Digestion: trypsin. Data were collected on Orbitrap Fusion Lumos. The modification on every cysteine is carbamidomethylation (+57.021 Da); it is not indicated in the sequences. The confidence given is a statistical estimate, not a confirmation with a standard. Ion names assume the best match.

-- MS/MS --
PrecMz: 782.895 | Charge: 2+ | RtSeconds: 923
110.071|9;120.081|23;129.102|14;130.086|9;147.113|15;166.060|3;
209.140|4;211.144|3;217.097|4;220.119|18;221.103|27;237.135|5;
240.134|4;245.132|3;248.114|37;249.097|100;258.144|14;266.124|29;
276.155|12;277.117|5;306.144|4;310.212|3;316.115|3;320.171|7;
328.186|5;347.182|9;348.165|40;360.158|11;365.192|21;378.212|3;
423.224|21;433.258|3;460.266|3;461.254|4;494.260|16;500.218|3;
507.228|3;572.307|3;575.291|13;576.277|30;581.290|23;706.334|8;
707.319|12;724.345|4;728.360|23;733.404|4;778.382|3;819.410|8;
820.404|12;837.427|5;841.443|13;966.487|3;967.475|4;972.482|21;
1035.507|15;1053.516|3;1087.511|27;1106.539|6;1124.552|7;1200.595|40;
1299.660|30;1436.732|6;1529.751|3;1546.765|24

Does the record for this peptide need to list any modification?
No modifications to list.

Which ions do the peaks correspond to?
mz,ion
147.113,y1 +K
276.155,y2 +E
423.224,y3 +F
494.260,y4 +A
581.290,y5 +S
728.360,y6 +F
841.443,y7 +L
972.482,y8 +M
1087.511,y9 +D
1200.595,y10 +L
1299.660,y11 +V
1436.732,y12 +H
266.124,b2 +QH
365.192,b3 +V
724.345,b6 +LDM
837.427,b7 +L
129.102,y1-H2O
130.086,y1-NH3
258.144,y2-H2O
248.114,b2-H2O
249.097,b2-NH3
347.182,b3-H2O
348.165,b3-NH3
460.266,b4-H2O
461.254,b4-NH3
575.291,b5-H2O
576.277,b5-NH3
706.334,b6-H2O
707.319,b6-NH3
819.410,b7-H2O
820.404,b7-NH3
966.487,b8-H2O
967.475,b8-NH3
1053.516,b9-H2O
1124.552,b10-H2O
209.140,int. HV-CO
237.135,int. HV
245.132,int. ML
277.117,int. FE
306.144,int. FSA
328.186,int. VLD
360.158,int. LDM
507.228,int. DMLF
110.071,imm H
120.081,imm F

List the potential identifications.
QHVLDMLFSAFEK - 99%

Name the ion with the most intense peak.
m/z 249.097: b2-NH3, the first 2 residues (QH), charge 1+ after loss of ammonia.

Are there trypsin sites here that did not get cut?
Missed sites: 0.